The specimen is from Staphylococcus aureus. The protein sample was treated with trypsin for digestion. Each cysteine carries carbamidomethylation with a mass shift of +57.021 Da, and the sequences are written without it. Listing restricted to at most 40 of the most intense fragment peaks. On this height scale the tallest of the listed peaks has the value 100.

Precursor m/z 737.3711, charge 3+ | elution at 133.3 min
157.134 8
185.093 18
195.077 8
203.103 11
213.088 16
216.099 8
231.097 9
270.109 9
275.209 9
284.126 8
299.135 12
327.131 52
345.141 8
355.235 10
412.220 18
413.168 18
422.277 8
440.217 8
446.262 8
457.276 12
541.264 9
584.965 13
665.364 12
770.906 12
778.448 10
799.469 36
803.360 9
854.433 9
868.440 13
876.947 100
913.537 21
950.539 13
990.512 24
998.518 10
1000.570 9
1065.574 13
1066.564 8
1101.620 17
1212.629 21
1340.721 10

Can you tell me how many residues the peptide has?
It contains 20 residues.

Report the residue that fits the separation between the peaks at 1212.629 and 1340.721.
The difference is 128.092, which corresponds to lysine (K), residue mass 128.095.

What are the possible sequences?
ETGGLPDAEKFDTAINEFKK [near certain, 99%]

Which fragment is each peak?
a2+ = 203.103, b2-H2O+ = 213.088, int. TGG = 216.099, b2+ = 231.097, b3-H2O+ = 270.109, y2+ = 275.209, int. PDA = 284.126, b4-H2O+ = 327.131, b4+ = 345.141, int. PDAE = 413.168, y3+ = 422.277, b5-H2O+ = 440.217, int. PDAEK = 541.264, y5+ = 665.364, y13++ = 770.906, y6+ = 778.448, y15-NH3++ = 868.440, y15++ = 876.947, y8+ = 950.539, y18++ = 990.512, y10+ = 1212.629, y11+ = 1340.721
Likely co-fragmented peptide: ALGLITEENGITSPSAIVGLEK, 3+, precursor 738.08. Ions: b4+ = 355.235, y4+ = 446.262, y9+ = 913.537, b10+ = 998.518, y10+ = 1000.570, y11+ = 1101.620